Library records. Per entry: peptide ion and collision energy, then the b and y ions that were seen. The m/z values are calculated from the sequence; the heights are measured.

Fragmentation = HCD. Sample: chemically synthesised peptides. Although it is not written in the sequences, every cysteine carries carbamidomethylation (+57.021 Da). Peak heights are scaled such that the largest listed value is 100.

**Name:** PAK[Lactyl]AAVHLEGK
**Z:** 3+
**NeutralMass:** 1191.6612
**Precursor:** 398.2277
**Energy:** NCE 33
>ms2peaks
mz 147.113; intensity 38; id y1
mz 167.092; intensity 2; id y3++
mz 169.097; intensity 20; id b2
mz 185.110; intensity 2; id b3++
mz 204.134; intensity 100; id y2
mz 256.147; intensity 2; id b5++
mz 292.164; intensity 34; id y5++
mz 305.682; intensity 2; id b6++
mz 333.177; intensity 37; id y3
mz 341.698; intensity 5; id y6++
mz 369.213; intensity 66; id b3
mz 374.211; intensity 45; id b7++
mz 377.216; intensity 4; id y7++
mz 412.735; intensity 4; id y8++
mz 430.753; intensity 5; id b8++
mz 440.250; intensity 58; id b4
mz 446.261; intensity 60; id y4
mz 495.274; intensity 8; id b9++
mz 511.287; intensity 74; id b5
mz 512.793; intensity 13; id y9++
mz 548.311; intensity 5; id y10++
mz 583.320; intensity 63; id y5
mz 610.356; intensity 44; id b6
mz 682.388; intensity 16; id y6
mz 747.415; intensity 9; id b7
mz 753.425; intensity 31; id y7
mz 824.462; intensity 63; id y8

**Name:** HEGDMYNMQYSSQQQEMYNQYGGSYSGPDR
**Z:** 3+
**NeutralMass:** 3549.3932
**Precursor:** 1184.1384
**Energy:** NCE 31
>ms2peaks
mz 175.119; intensity 38; id y1
mz 267.109; intensity 11; id b2
mz 290.146; intensity 11; id y2
mz 324.130; intensity 3; id b3
mz 367.134; intensity 12; id b6++
mz 387.199; intensity 8; id y3
mz 424.156; intensity 2; id b7++
mz 439.157; intensity 11; id b4
mz 444.220; intensity 60; id y4
mz 531.252; intensity 38; id y5
mz 570.198; intensity 12; id b5
mz 593.760; intensity 7; id y11++
mz 635.237; intensity 9; id b10++
mz 694.315; intensity 29; id y6
mz 722.269; intensity 2; id b12++
mz 733.261; intensity 14; id b6
mz 781.348; intensity 13; id y7
mz 786.298; intensity 2; id b13++
mz 838.369; intensity 18; id y8
mz 847.304; intensity 33; id b7
mz 895.390; intensity 100; id y9
mz 914.357; intensity 12; id b15++
mz 1058.454; intensity 49; id y10
mz 1106.403; intensity 38; id b9
mz 1186.512; intensity 9; id y11
mz 1223.006; intensity 12; id y21++
mz 1246.981; intensity 23; id b20++
mz 1269.466; intensity 20; id b10
mz 1300.555; intensity 14; id y12
mz 1356.498; intensity 9; id b11
mz 1443.530; intensity 2; id b12
mz 1463.619; intensity 26; id y13
mz 1571.589; intensity 1; id b13
mz 1594.659; intensity 3; id y14
mz 1699.648; intensity 5; id b14
mz 1723.702; intensity 4; id y15
mz 1827.706; intensity 4; id b15
mz 1851.760; intensity 5; id y16

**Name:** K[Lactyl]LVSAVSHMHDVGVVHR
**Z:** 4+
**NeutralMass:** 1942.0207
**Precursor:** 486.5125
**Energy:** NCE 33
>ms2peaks
mz 175.119; intensity 96; id y1
mz 206.127; intensity 6; id y3++
mz 312.178; intensity 35; id y2
mz 314.207; intensity 34; id b2
mz 333.706; intensity 10; id y6++
mz 411.246; intensity 59; id y3
mz 413.276; intensity 20; id b3
mz 425.212; intensity 12; id y11+++
mz 426.548; intensity 12; id b11+++
mz 459.749; intensity 10; id y8++
mz 510.315; intensity 17; id y4
mz 510.925; intensity 8; id y14+++
mz 525.269; intensity 9; id y9++
mz 567.336; intensity 100; id y5
mz 593.799; intensity 15; id y10++
mz 637.315; intensity 43; id y11++
mz 639.319; intensity 11; id b11++
mz 666.405; intensity 30; id y6
mz 686.849; intensity 18; id y12++
mz 717.364; intensity 8; id b13++
mz 722.367; intensity 19; id y13++
mz 765.883; intensity 69; id y14++
mz 766.898; intensity 29; id b14++
mz 781.432; intensity 29; id y7
mz 815.418; intensity 6; id y15++
mz 918.490; intensity 29; id y8
mz 1049.531; intensity 19; id y9

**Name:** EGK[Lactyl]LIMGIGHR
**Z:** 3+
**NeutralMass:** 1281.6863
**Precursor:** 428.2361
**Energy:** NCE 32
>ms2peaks
mz 156.593; intensity 4; id y2++
mz 175.119; intensity 42; id y1
mz 185.103; intensity 7; id y3++
mz 187.071; intensity 6; id b2
mz 241.645; intensity 5; id y4++
mz 250.639; intensity 1; id b4++
mz 270.156; intensity 9; id y5++
mz 307.181; intensity 1; id b5++
mz 312.178; intensity 11; id y2
mz 335.676; intensity 24; id y6++
mz 387.187; intensity 19; id b3
mz 392.218; intensity 8; id y7++
mz 448.760; intensity 5; id y8++
mz 500.271; intensity 11; id b4
mz 539.305; intensity 100; id y5
mz 548.818; intensity 2; id y9++
mz 577.329; intensity 2; id y10++
mz 613.356; intensity 7; id b5
mz 670.345; intensity 52; id y6
mz 744.396; intensity 1; id b6
mz 783.429; intensity 10; id y7
mz 801.417; intensity 2; id b7
mz 896.513; intensity 1; id y8

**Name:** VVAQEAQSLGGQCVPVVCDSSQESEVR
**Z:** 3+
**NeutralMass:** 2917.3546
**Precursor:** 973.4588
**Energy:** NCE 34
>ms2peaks
mz 175.119; intensity 25; id y1
mz 199.144; intensity 13; id b2
mz 270.181; intensity 6; id b3
mz 274.187; intensity 12; id y2
mz 398.240; intensity 6; id b4
mz 403.230; intensity 3; id y3
mz 490.262; intensity 12; id y4
mz 527.282; intensity 5; id b5
mz 598.320; intensity 6; id b6
mz 619.305; intensity 9; id y5
mz 726.378; intensity 6; id b7
mz 746.341; intensity 13; id y13++
mz 747.363; intensity 4; id y6
mz 813.410; intensity 3; id b8
mz 834.395; intensity 8; id y7
mz 921.427; intensity 28; id y8
mz 926.494; intensity 5; id b9
mz 1036.454; intensity 20; id y9
mz 1196.485; intensity 46; id y10
mz 1295.553; intensity 33; id y11
mz 1328.626; intensity 4; id b13
mz 1394.622; intensity 8; id y12
mz 1491.674; intensity 100; id y13

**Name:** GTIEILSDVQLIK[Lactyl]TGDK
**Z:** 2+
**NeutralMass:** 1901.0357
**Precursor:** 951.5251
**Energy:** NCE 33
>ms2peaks
mz 147.113; intensity 8; id y1
mz 159.076; intensity 9; id b2
mz 262.140; intensity 5; id y2
mz 272.160; intensity 28; id b3
mz 319.161; intensity 21; id y3
mz 401.203; intensity 75; id b4
mz 420.209; intensity 58; id y4
mz 514.287; intensity 33; id b5
mz 620.325; intensity 100; id y5
mz 627.371; intensity 6; id b6
mz 638.343; intensity 4; id y11++
mz 714.403; intensity 3; id b7
mz 733.409; intensity 41; id y6
mz 751.427; intensity 1; id y13++
mz 829.430; intensity 1; id b8
mz 846.493; intensity 31; id y7
mz 928.499; intensity 2; id b9
mz 974.552; intensity 27; id y8
mz 1056.557; intensity 2; id b10
mz 1073.620; intensity 31; id y9
mz 1169.641; intensity 2; id b11
mz 1188.647; intensity 31; id y10
mz 1275.679; intensity 100; id y11
mz 1388.763; intensity 76; id y12
mz 1501.847; intensity 17; id y13
mz 1630.890; intensity 7; id y14

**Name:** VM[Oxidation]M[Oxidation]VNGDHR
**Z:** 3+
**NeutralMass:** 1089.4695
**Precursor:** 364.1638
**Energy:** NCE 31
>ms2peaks
mz 156.593; intensity 21; id y2++
mz 175.119; intensity 24; id y1
mz 214.106; intensity 5; id y3++
mz 242.617; intensity 21; id y4++
mz 247.111; intensity 19; id b2
mz 312.178; intensity 100; id y2
mz 394.146; intensity 25; id b3
mz 422.690; intensity 25; id y7++
mz 427.205; intensity 10; id y3
mz 484.226; intensity 21; id y4
mz 493.215; intensity 5; id b4
mz 496.208; intensity 10; id y8++
mz 598.269; intensity 47; id y5
mz 607.258; intensity 6; id b5
mz 697.338; intensity 20; id y6

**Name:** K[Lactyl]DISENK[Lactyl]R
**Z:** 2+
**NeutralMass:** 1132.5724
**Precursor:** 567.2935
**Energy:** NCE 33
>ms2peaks
mz 175.119; intensity 22; id y1
mz 316.150; intensity 68; id b2
mz 375.235; intensity 5; id y2
mz 429.234; intensity 18; id b3
mz 489.278; intensity 18; id y3
mz 516.266; intensity 1; id b4
mz 618.321; intensity 23; id y4
mz 645.309; intensity 2; id b5
mz 705.353; intensity 100; id y5
mz 759.352; intensity 1; id b6
mz 818.437; intensity 76; id y6
mz 933.464; intensity 60; id y7

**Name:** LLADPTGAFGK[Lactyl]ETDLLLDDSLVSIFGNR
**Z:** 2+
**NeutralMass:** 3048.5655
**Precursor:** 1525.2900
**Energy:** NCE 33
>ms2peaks
mz 175.119; intensity 100; id y1
mz 227.175; intensity 36; id b2
mz 289.162; intensity 39; id y2
mz 346.183; intensity 35; id y3
mz 413.239; intensity 16; id b4
mz 493.252; intensity 54; id y4
mz 606.336; intensity 32; id y5
mz 611.340; intensity 21; id b6
mz 693.368; intensity 85; id y6
mz 739.398; intensity 38; id b8
mz 792.436; intensity 32; id y7
mz 905.520; intensity 19; id y8
mz 992.552; intensity 78; id y9
mz 1107.579; intensity 50; id y10
mz 1222.606; intensity 47; id y11
mz 1222.626; intensity 47; id b23++
mz 1335.690; intensity 53; id y12
mz 1448.774; intensity 20; id y13
mz 1561.858; intensity 18; id y14

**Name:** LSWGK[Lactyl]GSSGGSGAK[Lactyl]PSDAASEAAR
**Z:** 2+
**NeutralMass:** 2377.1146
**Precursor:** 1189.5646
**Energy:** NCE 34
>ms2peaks
mz 175.119; intensity 7; id y1
mz 246.156; intensity 3; id y2
mz 317.193; intensity 10; id y3
mz 444.224; intensity 7; id b4
mz 446.236; intensity 3; id y4
mz 533.268; intensity 8; id y5
mz 604.305; intensity 8; id y6
mz 644.340; intensity 3; id b5
mz 675.342; intensity 27; id y7
mz 790.369; intensity 6; id y8
mz 877.401; intensity 4; id y9
mz 974.454; intensity 100; id y10
mz 996.467; intensity 2; id y21++
mz 1174.570; intensity 15; id y11
mz 1204.559; intensity 3; id b13
mz 1245.607; intensity 6; id y12
mz 1302.628; intensity 12; id y13
mz 1389.661; intensity 7; id y14
mz 1446.682; intensity 9; id y15
mz 1503.703; intensity 15; id y16
mz 1590.735; intensity 15; id y17
mz 1677.767; intensity 7; id y18
mz 1734.789; intensity 21; id y19
mz 1934.905; intensity 2; id y20

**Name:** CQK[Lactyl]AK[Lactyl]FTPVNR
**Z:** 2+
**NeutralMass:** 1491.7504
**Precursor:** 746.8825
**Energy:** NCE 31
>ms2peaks
mz 175.119; intensity 54; id y1
mz 289.162; intensity 26; id y2
mz 367.203; intensity 11; id y6++
mz 485.283; intensity 72; id y4
mz 489.213; intensity 83; id b3
mz 586.331; intensity 54; id y5
mz 602.805; intensity 5; id b9++
mz 659.827; intensity 5; id b10++
mz 733.399; intensity 79; id y6
mz 933.515; intensity 42; id y7
mz 1004.552; intensity 100; id y8
mz 1008.482; intensity 7; id b7
mz 1204.668; intensity 63; id y9

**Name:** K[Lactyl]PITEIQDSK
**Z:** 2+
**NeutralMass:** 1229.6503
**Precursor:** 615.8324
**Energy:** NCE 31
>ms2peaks
mz 147.113; intensity 57; id y1
mz 234.145; intensity 80; id y2
mz 298.176; intensity 56; id b2
mz 349.172; intensity 23; id y3
mz 377.721; intensity 2; id b6++
mz 411.260; intensity 68; id b3
mz 441.750; intensity 4; id b7++
mz 467.248; intensity 9; id y8++
mz 477.230; intensity 20; id y4
mz 512.308; intensity 13; id b4
mz 515.774; intensity 46; id y9++
mz 590.314; intensity 16; id y5
mz 641.350; intensity 15; id b5
mz 719.357; intensity 20; id y6
mz 754.435; intensity 8; id b6
mz 820.405; intensity 100; id y7
mz 882.493; intensity 5; id b7
mz 933.489; intensity 57; id y8
mz 997.520; intensity 15; id b8
mz 1030.542; intensity 100; id y9
mz 1084.552; intensity 3; id b9